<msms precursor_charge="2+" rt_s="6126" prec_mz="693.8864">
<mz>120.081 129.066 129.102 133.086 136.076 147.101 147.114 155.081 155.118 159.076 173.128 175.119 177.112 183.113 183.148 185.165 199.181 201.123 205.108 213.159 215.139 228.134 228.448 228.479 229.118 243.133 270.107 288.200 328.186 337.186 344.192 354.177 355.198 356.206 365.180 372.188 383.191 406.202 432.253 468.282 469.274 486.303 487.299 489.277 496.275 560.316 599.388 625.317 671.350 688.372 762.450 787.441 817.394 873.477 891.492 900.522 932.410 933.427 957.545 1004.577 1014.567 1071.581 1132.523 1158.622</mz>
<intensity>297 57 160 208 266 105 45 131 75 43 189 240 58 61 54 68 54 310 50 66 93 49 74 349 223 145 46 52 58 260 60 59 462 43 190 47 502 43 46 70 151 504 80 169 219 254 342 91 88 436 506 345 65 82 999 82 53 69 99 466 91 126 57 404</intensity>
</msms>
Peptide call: [-17.0265]-QASIIEYLPTLR
Probability correct: 0.99
Alternative assignments: nothing close
PTMs: cyclisation to pyroglutamate on the N-terminus
Share of listed intensity explained: 55%
Backbone bonds with an ion: 8 of 11
From protein: ATPase family AAA domain-containing protein 5 (ATAD5, Q96QE3)
Location: 1791-1802
Neutral mass: 1385.758 Da
Order not fixed by the main ion series: Q1-S3, P9-T10
Fragment ions:
175.119: y1
288.200: y2
486.303: y4
599.388: y5
762.450: y6
891.492: y7
1004.577: y8
270.107: b3
383.191: b4
496.275: b5
625.317: b6
469.274: y4-NH3
873.477: y7-H2O
365.180: b4-H2O
155.081: a2
355.198: a4
468.282: a5
159.076: internal-AS
173.128: internal-SI-CO
183.113: internal-SI-H2O
201.123: internal-SI
215.139: internal-TL
243.133: internal-IE
136.076: Y immonium

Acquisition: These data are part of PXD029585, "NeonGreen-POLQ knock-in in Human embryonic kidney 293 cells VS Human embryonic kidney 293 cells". The sample was obtained from Homo sapiens. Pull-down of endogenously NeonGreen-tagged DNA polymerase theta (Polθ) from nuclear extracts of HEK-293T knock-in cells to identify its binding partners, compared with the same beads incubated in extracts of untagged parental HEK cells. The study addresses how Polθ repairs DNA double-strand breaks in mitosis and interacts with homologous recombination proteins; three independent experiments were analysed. The sample: strain: HEK-293T; material: nuclear extract; extract: mNeonGreen-Trap immunoprecipitation. Peptides were produced with trypsin as the protease. Acquisition details: instrument Orbitrap Exploris 480, fragmentation HCD.